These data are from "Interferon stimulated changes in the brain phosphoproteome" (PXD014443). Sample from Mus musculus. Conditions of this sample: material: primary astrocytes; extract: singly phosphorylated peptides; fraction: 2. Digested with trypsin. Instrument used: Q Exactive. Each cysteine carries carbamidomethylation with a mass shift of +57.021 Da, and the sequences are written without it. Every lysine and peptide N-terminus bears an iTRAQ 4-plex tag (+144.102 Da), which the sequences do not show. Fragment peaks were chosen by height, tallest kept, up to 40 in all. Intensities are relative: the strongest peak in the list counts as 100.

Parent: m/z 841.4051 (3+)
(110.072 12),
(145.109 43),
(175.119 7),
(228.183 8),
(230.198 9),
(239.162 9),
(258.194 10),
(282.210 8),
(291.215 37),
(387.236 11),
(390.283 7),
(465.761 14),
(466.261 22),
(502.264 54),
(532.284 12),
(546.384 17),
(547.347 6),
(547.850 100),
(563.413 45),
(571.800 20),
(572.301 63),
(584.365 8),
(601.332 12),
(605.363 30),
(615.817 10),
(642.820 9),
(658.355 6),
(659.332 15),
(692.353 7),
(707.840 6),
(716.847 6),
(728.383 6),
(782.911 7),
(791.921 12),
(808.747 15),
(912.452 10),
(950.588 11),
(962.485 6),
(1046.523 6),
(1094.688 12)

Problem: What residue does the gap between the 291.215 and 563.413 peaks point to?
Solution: The distance between the peaks is 272.198, which fits the residue mass of lysine (K) with an iTRAQ 4-plex tag, 272.197.

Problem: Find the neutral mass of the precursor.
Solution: The value is 2521.193 Da, the product of (m/z − 1.00728) and 3.

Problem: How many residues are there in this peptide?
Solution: 17 residues.

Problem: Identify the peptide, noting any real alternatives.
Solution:
- IEDVGS(ph)DEEDDSGKDKK, confident, 99%

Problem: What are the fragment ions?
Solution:
145.11,tag ion
230.20,a1+
258.19,b1+
282.21,y2++
291.22,y1+
387.24,b2+
502.26,b3+
532.28,internal DSGK
546.38,y2-NH3+
547.85,y6++
563.41,y2+
601.33,b4+
605.36,y7++
658.36,b5+
782.91,y10-H2O++
791.92,y10++
808.75,precursor-H3PO4+++
912.45,y13-H3PO4++
1094.69,y6+

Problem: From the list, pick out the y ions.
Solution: y1, y2, y6, y7 and y10.

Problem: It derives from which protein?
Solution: Heat shock protein HSP 90-beta (Hsp90ab1, P11499), residues 250 to 266.